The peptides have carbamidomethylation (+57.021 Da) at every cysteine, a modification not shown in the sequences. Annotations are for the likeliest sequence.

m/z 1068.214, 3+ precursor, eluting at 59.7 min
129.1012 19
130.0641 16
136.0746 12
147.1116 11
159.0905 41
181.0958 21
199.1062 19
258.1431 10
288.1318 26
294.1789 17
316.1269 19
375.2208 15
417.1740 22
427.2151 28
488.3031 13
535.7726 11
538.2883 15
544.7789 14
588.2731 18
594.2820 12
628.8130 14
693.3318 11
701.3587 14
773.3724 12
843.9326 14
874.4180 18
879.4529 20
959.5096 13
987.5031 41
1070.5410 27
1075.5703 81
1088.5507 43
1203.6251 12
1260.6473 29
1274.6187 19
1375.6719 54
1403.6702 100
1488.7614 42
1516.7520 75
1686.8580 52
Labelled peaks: 147.1116 is y1 +K | 375.2208 is y3 +VE | 488.3031 is y4 +I | 879.4529 is y7 +NNY | 1075.5703 is y9 +PV | 538.2883 is y9(2+) | 1203.6251 is y11 +GA | 1260.6473 is y12 +G | 1375.6719 is y13 +D | 1488.7614 is y14 +I | 1686.8580 is y16 +PT | 843.9326 is y16(2+) | 773.3724 is b7 | 874.4180 is b8 +T | 987.5031 is b9 +I | 1088.5507 is b10 +T | 544.7789 is b10(2+) | 1274.6187 is b11 +W | 1403.6702 is b12 +E | 1516.7520 is b13 +I | 129.1012 is y1-H2O | 258.1431 is y2-H2O | 1070.5410 is b10-H2O | 535.7726 is b10-H2O(2+) | 628.8130 is b11-H2O(2+) | 693.3318 is b12-H2O(2+) | 959.5096 is a9 | 181.0958 is PT-H2O internal | 199.1062 is PT internal | 288.1318 is TW internal | 316.1269 is WE internal | 417.1740 is TWE internal | 427.2151 is PTID internal | 588.2731 is PVNNY internal | 701.3587 is PVNNYI internal | 136.0746 is imm Y | 159.0905 is imm W
Rank 1: EVSRDSVTITWEIPTIDGGAPVNNYIVEK - 0.99
Explained intensity: 96%
Protein match: Titin (TTN, Q8WZ42)
Organism: Homo sapiens
Observed mass: 3201.620 Da

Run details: Derived from Homo sapiens. Enzyme used for proteolysis: trypsin. The peptide ions were fragmented by HCD.